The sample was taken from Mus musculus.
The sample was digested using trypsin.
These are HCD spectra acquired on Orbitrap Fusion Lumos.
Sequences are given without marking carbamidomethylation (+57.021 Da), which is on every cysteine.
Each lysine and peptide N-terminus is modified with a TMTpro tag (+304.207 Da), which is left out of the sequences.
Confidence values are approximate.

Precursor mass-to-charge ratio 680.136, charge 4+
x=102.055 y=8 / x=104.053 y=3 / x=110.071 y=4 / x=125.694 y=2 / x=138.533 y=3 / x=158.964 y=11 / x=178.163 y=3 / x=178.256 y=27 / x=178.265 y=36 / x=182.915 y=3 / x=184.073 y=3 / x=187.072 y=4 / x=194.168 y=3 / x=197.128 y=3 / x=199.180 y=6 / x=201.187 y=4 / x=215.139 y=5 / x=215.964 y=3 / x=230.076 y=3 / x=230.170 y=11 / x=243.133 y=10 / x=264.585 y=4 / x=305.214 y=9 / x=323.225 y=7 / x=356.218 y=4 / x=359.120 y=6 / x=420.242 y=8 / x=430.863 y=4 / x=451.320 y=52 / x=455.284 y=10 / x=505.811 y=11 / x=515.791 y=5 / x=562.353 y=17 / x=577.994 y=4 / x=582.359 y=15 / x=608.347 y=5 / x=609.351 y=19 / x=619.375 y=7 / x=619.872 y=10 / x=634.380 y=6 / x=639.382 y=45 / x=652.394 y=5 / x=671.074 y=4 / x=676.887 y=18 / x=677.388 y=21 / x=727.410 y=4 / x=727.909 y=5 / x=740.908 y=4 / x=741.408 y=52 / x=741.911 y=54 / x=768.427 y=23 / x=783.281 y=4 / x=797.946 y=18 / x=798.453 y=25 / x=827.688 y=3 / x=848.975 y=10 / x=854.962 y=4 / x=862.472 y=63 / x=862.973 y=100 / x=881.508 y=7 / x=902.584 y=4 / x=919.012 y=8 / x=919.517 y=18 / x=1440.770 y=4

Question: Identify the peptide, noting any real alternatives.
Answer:
#1 DGKTLNDELEIIEGMK - 0.99

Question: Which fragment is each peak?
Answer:
y1 451.320
y2 582.359
y3 639.382
y4 768.427
y5 881.508
b1 420.242
b3 2+ 455.284
b4 2+ 505.811
b5 2+ 562.353
b6 2+ 619.375
b7 2+ 676.887
b8 2+ 741.408
b9 2+ 797.946
b10 2+ 862.472
b11 2+ 919.012
int EG 187.072
int TL-H2O 197.128
int TL 215.139
int ND 230.076
int EL 243.133
int LEI 356.218
int NDE 359.120
Imm-E 102.055
Imm-M 104.053
whole tag 305.214
b6 2+ isotope 619.872
b7 2+ isotope 677.388
b8 2+ isotope 741.911
b9 2+ isotope 798.453
b10 2+ isotope 862.973
b11 2+ isotope 919.517

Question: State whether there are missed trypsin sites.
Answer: Yes: after K3 (1 in all).